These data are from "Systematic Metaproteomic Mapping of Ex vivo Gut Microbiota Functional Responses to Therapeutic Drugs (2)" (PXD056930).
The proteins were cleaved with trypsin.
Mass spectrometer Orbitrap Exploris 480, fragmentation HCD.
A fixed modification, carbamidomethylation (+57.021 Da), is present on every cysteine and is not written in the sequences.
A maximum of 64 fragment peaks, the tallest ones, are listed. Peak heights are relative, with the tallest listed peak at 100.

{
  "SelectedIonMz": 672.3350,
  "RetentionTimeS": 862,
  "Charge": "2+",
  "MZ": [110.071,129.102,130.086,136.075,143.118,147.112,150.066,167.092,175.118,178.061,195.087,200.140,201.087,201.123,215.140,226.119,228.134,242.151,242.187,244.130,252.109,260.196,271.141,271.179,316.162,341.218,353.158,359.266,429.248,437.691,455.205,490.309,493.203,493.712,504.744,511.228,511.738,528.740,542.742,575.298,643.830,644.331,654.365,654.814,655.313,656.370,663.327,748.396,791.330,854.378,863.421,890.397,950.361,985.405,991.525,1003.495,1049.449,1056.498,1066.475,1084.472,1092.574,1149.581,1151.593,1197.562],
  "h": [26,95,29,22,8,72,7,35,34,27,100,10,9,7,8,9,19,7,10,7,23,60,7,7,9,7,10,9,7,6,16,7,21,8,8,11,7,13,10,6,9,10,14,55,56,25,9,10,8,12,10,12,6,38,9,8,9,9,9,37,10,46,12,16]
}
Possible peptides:
#1 GHGTKDEEMVLK, probability 0.99
Formula: C56H94N16O20S | Precursor error: +0.3 ppm | Share of listed intensity explained: 60% | Bond coverage: 10 of 11 | Neutral mass: 1342.655 Da | Peptide ends: one end was not made by the enzyme | Residues the ladder does not order: none
Fragment matches: 110.07 [imm H], 129.10 [y_1-H2O], 130.09 [y_1-NH3], 147.11 [y_1], 167.09 [a_2], 195.09 [b_2], 242.19 [y_2-H2O], 244.13 [internal KD], 252.11 [b_3], 260.20 [y_2], 353.16 [b_4], 359.27 [y_3], 490.31 [y_4], 493.20 [b_9(2+)], 542.74 [b_10(2+)], 575.30 [y_10(2+)], 643.83 [y_11(2+)], 644.33 [y_11(2+) 13C], 663.33 [precursor-H2O(2+)], 748.40 [y_6], 854.38 [b_8], 863.42 [y_7], 985.41 [b_9], 991.53 [y_8], 1066.48 [b_10-H2O], 1084.47 [b_10], 1092.57 [y_9], 1149.58 [y_10], 1197.56 [b_11]